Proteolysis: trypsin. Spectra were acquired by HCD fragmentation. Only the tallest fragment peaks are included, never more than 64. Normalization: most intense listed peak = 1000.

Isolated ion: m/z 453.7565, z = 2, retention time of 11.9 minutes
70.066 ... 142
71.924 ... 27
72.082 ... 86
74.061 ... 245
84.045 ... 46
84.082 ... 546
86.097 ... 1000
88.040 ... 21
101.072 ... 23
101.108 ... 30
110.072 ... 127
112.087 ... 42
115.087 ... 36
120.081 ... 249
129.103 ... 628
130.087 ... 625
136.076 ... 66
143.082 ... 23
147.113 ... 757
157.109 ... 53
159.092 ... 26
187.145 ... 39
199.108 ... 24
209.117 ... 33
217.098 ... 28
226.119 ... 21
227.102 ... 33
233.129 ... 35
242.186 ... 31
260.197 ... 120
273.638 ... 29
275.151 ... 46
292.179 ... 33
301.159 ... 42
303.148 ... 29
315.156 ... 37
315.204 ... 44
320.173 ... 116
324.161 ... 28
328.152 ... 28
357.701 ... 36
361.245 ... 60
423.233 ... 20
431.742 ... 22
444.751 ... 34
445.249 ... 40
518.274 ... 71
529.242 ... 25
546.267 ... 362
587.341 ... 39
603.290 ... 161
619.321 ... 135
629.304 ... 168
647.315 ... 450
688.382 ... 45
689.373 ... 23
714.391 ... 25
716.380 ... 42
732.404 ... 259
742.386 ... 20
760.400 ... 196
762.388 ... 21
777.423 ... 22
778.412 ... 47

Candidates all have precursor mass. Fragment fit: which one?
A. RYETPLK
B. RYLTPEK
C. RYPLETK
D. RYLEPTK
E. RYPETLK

Candidate E. Matching the b and y ions to the spectrum gives 7 for A, 4 for B, 4 for C, 4 for D and 10 for E.

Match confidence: very likely
What each peak is: 70.07: Imm-P | 74.06: Imm-T | 84.05: Imm-E-H2O | 84.08: Imm-K-NH3 | 86.10: Imm-L/I | 101.11: Imm-K | 112.09: Imm-R-NH3 | 129.10: y1-H2O | 130.09: y1-NH3 | 136.08: Imm-Y | 147.11: y1 | 199.11: int. PE-CO | 227.10: int. PE | 242.19: y2-H2O | 260.20: y2 | 273.64: b4 2+ | 292.18: a2 | 303.15: b2-NH3 | 315.16: b5-H2O 2+ | 320.17: b2 | 324.16: b5 2+ | 328.15: int. PET | 361.25: y3 | 444.75: prec-H2O 2+ | 518.27: a4 | 529.24: b4-NH3 | 546.27: b4 | 587.34: y5 | 619.32: a5 | 629.30: b5-H2O | 647.32: b5 | 732.40: a6 | 742.39: b6-H2O | 760.40: b6